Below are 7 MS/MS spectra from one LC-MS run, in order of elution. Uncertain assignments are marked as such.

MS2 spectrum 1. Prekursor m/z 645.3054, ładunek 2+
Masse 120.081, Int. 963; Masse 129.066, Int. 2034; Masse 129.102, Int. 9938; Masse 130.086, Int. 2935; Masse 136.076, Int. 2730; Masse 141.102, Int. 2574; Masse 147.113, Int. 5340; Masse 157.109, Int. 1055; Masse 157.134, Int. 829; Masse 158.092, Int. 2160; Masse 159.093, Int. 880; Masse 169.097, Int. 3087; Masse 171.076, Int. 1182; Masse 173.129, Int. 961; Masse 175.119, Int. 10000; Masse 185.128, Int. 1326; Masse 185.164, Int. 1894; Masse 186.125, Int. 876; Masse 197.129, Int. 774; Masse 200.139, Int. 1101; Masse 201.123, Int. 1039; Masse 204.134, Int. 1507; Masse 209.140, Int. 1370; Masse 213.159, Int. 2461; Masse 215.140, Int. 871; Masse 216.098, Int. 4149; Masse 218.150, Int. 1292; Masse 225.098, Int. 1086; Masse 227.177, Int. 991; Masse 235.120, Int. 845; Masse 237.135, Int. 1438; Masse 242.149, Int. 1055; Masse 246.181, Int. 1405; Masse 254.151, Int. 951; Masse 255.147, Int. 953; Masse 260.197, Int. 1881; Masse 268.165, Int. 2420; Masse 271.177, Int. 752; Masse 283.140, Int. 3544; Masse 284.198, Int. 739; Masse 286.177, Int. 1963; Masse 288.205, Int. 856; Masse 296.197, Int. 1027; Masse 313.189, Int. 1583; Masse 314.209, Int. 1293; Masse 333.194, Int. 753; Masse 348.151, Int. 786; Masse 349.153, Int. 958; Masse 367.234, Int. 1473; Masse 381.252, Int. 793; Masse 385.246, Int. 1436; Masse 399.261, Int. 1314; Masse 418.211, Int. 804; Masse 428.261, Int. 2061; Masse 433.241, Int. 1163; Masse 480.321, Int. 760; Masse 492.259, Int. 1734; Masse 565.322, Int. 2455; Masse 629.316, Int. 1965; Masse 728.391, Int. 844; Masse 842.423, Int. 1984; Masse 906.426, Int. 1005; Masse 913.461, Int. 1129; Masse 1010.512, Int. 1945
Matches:
  TNPANYHGM(+15.99)LR	near certain
Ion assignments:
136.076	immonium Y
157.109	y1-18
158.092	y1-17
175.119	y1
216.098	b2
271.177	y2-17
283.140	NPA internal
288.205	y2
349.153	ANY internal
418.211	y3-17
428.261	y4-64
492.259	y4
565.322	y5-64
629.316	y5
842.423	y7-64
906.426	y7
913.461	y8-64
1010.512	y9-64

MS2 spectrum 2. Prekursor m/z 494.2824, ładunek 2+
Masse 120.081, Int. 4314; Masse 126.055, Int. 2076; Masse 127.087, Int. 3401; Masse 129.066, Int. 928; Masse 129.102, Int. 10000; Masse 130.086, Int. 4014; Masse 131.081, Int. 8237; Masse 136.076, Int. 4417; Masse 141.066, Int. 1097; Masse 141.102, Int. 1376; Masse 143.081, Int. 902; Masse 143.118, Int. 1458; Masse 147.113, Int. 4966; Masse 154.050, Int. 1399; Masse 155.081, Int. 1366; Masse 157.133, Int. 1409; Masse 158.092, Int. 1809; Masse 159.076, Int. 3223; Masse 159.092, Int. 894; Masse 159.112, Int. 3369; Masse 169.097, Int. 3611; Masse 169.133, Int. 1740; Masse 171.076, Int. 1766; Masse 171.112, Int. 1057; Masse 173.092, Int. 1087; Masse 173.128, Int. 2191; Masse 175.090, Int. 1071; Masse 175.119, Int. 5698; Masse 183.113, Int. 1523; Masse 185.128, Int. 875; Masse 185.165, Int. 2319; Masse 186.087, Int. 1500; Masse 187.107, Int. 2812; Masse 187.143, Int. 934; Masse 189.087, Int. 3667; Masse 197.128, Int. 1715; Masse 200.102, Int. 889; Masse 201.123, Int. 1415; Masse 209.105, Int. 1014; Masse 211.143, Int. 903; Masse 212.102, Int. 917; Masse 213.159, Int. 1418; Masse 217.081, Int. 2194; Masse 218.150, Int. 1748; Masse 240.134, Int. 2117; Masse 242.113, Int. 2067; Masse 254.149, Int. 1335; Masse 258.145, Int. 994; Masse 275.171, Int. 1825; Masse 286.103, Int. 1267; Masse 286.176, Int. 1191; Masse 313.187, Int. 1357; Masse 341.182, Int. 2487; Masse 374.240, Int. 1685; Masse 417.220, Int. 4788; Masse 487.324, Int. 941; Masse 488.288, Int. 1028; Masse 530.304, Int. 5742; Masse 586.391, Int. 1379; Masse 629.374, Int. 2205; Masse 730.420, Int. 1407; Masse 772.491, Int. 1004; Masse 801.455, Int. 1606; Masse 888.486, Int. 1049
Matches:
  VSATVLGQGR	near certain
Ion assignments:
158.092	y1-17
159.112	a2
169.097	b2-18
175.119	y1
187.107	b2
240.134	b3-18
258.145	b3
341.182	b4-18
417.220	y4
530.304	y5
629.374	y6
730.420	y7
801.455	y8
888.486	y9

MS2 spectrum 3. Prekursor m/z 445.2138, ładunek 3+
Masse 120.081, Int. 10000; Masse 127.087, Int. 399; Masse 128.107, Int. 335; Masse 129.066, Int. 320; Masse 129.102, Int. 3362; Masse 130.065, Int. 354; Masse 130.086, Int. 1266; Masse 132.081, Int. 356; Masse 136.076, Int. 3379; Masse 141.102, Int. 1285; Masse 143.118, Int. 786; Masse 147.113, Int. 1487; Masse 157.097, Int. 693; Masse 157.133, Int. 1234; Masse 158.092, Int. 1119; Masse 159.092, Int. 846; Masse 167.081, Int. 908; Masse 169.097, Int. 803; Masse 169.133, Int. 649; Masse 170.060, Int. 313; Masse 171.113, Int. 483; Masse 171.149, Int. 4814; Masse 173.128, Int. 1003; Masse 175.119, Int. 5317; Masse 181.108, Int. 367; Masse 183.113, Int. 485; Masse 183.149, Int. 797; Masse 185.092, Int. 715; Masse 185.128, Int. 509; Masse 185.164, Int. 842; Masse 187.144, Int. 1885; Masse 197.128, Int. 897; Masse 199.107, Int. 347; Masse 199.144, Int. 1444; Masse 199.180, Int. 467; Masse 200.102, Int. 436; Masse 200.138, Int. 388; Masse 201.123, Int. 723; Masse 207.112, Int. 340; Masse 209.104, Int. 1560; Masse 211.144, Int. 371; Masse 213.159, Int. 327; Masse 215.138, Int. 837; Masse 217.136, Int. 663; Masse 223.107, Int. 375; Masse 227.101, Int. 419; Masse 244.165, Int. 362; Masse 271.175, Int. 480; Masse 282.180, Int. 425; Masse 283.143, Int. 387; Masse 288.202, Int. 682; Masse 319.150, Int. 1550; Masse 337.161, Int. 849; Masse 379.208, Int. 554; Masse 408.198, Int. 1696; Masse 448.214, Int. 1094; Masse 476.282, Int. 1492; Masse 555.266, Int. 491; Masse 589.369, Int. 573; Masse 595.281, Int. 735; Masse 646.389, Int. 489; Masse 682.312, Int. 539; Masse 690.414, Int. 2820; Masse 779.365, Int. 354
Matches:
  HAQAFPSFGSER	near certain
Ion assignments:
120.081	immonium F
158.092	y1-17
175.119	y1
181.108	a2
209.104	b2
319.150	b3-18
337.161	b3
408.198	b4
448.214	y4
555.266	b5
595.281	y5
682.312	y6
779.365	y7

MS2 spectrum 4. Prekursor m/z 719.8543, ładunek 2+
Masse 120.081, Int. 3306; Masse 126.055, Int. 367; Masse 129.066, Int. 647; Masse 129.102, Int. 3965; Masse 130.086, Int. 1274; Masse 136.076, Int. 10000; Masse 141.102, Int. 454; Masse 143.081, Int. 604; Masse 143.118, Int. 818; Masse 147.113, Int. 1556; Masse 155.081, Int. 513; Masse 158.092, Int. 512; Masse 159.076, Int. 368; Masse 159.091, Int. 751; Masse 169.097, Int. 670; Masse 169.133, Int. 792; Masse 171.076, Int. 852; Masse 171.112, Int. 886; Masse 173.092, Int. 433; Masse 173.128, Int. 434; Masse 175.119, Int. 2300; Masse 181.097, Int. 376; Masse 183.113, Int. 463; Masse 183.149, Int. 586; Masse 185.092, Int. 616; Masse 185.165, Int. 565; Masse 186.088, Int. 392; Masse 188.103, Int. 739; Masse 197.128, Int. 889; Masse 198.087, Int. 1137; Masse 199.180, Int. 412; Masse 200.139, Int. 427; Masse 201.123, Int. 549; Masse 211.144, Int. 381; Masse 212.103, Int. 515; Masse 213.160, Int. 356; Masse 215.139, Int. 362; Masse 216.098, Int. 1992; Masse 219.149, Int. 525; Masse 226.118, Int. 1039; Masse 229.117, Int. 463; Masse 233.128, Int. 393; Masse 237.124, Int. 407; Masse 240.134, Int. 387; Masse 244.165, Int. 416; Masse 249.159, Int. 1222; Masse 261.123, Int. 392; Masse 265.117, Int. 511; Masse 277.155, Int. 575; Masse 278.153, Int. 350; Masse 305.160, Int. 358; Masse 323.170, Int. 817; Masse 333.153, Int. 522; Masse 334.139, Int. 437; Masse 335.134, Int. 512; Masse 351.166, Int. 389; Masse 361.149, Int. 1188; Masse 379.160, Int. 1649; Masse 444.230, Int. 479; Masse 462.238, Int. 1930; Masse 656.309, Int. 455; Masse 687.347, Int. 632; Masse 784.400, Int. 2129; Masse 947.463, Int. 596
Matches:
  NTYIYPPQPSMK	near certain
Ion assignments:
129.102	y1-18
130.086	y1-17
136.076	immonium Y
147.113	y1
185.092	PS internal
188.103	a2
198.087	b2-18
216.098	b2
226.118	PQ internal
237.124	TY-28 internal
249.159	YI-28 internal
261.123	y2-17
265.117	TY internal
277.155	YI internal
278.153	y2
323.170	PPQ internal
351.166	a3
361.149	b3-18
379.160	b3
444.230	y4-18
462.238	y4
687.347	y6
784.400	y7
947.463	y8

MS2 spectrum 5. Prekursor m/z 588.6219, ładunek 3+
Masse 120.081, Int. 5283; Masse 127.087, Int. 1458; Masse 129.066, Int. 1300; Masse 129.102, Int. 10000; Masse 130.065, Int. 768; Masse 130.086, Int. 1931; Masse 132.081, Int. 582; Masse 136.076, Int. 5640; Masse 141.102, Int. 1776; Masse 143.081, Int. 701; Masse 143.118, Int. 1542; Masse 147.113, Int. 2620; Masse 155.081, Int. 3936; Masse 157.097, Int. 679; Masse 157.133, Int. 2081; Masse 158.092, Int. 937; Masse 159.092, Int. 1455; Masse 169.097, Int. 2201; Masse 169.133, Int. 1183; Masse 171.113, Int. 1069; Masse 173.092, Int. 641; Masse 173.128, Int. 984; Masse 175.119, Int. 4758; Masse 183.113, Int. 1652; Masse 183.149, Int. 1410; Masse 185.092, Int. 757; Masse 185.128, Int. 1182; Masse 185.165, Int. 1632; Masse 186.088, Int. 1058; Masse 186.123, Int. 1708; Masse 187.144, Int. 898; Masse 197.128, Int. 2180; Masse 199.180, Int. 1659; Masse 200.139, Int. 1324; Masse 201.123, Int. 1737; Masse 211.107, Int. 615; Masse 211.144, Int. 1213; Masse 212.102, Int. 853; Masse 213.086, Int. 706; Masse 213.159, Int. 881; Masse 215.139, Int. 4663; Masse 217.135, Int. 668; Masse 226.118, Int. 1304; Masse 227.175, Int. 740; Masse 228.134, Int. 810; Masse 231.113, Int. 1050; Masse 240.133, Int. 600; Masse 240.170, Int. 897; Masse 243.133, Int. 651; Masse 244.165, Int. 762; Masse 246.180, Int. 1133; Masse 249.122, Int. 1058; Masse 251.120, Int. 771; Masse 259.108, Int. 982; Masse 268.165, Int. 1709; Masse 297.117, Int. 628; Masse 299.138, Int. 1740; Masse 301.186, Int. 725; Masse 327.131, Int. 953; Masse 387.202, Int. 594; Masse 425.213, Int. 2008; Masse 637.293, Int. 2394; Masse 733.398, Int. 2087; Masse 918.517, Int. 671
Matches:
  EIPGIMEGTAKPDYSR	likely
Ion assignments:
136.076	immonium Y
158.092	y1-17
175.119	y1
215.139	a2
243.133	b2
268.165	IPG internal
301.186	TAK internal
425.213	y3
637.293	y5

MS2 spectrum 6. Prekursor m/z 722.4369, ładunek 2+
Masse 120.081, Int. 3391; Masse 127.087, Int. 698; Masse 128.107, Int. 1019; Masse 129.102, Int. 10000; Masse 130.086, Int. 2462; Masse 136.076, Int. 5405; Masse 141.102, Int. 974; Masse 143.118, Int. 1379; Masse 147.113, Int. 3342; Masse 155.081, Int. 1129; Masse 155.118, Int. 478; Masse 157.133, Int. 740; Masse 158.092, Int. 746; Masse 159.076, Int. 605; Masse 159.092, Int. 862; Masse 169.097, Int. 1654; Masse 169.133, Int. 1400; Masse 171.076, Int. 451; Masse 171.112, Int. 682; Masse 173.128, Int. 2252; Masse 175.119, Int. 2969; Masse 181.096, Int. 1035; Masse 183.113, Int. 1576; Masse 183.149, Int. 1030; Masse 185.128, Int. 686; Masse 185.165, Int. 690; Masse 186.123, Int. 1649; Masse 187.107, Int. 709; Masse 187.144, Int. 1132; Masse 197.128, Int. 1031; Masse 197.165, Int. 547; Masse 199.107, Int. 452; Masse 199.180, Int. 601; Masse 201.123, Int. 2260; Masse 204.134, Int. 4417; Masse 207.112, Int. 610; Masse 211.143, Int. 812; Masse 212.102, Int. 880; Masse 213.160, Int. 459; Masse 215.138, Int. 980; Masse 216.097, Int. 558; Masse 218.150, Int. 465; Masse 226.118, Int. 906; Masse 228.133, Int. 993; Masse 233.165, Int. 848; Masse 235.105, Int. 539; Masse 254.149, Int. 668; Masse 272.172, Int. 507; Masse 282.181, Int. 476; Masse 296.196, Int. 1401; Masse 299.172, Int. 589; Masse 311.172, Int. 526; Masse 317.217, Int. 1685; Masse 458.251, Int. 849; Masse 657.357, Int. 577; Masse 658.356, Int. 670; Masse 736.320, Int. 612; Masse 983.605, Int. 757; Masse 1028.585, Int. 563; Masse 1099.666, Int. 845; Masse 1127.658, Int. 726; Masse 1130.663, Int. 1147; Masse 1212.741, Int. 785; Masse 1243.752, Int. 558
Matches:
  VTIFSARPGVVIGK	near certain
Ion assignments:
120.081	immonium F
129.102	y1-18
130.086	y1-17
147.113	y1
173.128	a2
183.113	b2-18
186.123	y2-18
187.107	y2-17
201.123	b2
204.134	y2
254.149	PGV internal
296.196	b3-18
317.217	y3
983.605	y10
1028.585	b10
1099.666	a11
1127.658	b11
1130.663	y11
1243.752	y12

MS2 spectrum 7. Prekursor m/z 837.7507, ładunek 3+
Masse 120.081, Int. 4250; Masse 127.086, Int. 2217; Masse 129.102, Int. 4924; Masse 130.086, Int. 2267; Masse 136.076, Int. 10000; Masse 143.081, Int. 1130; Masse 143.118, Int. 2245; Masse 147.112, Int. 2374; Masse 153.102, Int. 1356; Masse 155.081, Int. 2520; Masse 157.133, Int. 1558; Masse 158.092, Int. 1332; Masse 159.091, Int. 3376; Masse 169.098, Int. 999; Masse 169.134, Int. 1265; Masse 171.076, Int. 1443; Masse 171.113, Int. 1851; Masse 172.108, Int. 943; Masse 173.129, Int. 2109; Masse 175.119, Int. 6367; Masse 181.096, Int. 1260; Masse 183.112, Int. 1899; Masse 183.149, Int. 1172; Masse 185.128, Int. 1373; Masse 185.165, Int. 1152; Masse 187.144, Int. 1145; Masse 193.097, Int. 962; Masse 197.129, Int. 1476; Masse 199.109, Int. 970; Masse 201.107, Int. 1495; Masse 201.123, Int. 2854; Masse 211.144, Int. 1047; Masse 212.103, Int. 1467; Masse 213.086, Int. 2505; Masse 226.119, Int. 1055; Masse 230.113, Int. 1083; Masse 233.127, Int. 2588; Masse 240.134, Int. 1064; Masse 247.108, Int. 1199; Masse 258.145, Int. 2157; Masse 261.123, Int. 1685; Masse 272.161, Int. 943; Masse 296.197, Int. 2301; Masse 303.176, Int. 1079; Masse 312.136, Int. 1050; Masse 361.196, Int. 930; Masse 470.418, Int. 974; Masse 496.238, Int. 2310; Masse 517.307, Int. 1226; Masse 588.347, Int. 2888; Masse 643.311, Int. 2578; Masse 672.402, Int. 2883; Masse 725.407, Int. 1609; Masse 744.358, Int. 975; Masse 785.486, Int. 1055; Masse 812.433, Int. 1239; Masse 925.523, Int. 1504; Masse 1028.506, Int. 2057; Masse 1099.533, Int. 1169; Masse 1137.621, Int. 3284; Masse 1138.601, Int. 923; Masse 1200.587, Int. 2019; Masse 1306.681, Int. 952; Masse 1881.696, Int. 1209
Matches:
  VTIWGNHSSTQYPDLSHATIGAR	very likely
Ion assignments:
136.076	immonium Y
158.092	y1-17
159.091	immonium W
173.129	a2
175.119	y1
183.112	b2-18
201.123	b2
272.161	TIG internal
296.197	b3-18
303.176	y3
517.307	y5
588.347	y6
725.407	y7
812.433	y8
925.523	y9
1099.533	y20^2
1137.621	y11

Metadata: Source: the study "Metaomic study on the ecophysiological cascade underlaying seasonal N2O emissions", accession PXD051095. Sample conditions: organism: wastewater treatment plant microbial community; extract: total protein, tryptic peptides. The protein sample was treated with trypsin for digestion. Mass spectrometer Q Exactive Plus, fragmentation HCD.